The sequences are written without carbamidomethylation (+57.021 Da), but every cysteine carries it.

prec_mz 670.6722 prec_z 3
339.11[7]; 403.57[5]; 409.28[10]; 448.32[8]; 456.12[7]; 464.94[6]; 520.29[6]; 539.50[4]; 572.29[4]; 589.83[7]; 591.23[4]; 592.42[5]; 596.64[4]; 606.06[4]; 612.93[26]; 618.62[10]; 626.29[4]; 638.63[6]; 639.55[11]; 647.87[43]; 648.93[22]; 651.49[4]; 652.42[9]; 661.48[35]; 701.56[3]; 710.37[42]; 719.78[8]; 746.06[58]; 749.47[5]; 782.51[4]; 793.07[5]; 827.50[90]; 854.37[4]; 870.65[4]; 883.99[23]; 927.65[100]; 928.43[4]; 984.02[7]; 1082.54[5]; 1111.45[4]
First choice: GVSLYAPSHGLQEVYFDK [very strong, 99%]
Modifications: none; Elemental formula: C93H136N22O28; Precursor error: +2.6 ppm; Share of listed intensity explained: 67%; Order taken from the database: G1-V2, P7-S8, H9-L11, E13-V14, F16-K18
Fragment assignments:
339.11[7] b4-18; 403.57[5] unassigned; 409.28[10] y3; 448.32[8] unassigned; 456.12[7] unassigned; 464.94[6] y7(2+); 520.29[6] b5; 539.50[4] unassigned; 572.29[4] y4; 589.83[7] unassigned; 591.23[4] b6; 592.42[5] unassigned; 596.64[4] unassigned; 606.06[4] b12(2+); 612.93[26] unassigned; 618.62[10] y10(2+); 626.29[4] unassigned; 638.63[6] unassigned; 639.55[11] unassigned; 647.87[43] unassigned; 648.93[22] unassigned; 651.49[4] unassigned; 652.42[9] unassigned; 661.48[35] b13-18(2+) or y11(2+); 701.56[3] unassigned; 710.37[42] y12(2+); 719.78[8] b14(2+); 746.06[58] y13(2+); 749.47[5] unassigned; 782.51[4] y6-18; 793.07[5] unassigned; 827.50[90] y14(2+); 854.37[4] unassigned; 870.65[4] unassigned; 883.99[23] y15(2+); 927.65[100] y16(2+); 928.43[4] unassigned; 984.02[7] unassigned; 1082.54[5] b11; 1111.45[4] unassigned

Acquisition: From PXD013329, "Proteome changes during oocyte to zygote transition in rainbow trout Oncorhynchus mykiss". Source organism: Oncorhynchus mykiss. The sample: material: egg; extract: 1% SDS lysate, in-gel trypsin digest. The digesting enzyme was trypsin. Fragmentation: CID; instrument: LTQ Orbitrap Elite. Expect fragment mass errors of up to 0.5 m/z.